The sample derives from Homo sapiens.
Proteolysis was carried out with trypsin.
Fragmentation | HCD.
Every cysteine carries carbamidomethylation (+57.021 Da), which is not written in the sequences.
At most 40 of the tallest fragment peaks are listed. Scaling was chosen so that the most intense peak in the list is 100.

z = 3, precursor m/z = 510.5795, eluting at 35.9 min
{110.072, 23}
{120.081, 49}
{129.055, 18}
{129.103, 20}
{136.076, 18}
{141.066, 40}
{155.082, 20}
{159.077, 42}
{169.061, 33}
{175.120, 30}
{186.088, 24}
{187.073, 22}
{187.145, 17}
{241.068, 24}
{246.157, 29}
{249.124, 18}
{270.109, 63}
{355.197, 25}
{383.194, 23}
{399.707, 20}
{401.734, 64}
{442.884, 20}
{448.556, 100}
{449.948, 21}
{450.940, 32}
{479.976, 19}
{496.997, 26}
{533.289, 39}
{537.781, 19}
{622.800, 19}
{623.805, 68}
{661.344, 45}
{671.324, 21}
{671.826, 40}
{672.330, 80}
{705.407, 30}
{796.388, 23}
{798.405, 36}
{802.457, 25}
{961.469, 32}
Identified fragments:
y1 +R	175.120
y2 +A	246.157
y4 +TW	533.289
y5 +Q	661.344
y6 +H	798.405
y6^2	399.707
y7 +Y	961.469
y8^2 +I	537.781
y10^2 +GD	623.805
y11^2 +P	672.330
y11^3	448.556
b2 +GQ[Deamidated]	187.073
b2-H2O	169.061
a2	159.077
int. PG	155.082
int. PGD	270.109
int. PGDI	383.194
imm H	110.072
imm Y	136.076
Peptide call: GQ[Deamidated]PGDIYHQTWAR [likely]; GQPGDIYHQTWAR selected as M+1 [unlikely]
Source protein: Lysosomal acid glucosylceramidase (GBA1, P04062)
Neutral mass: 1528.717 Da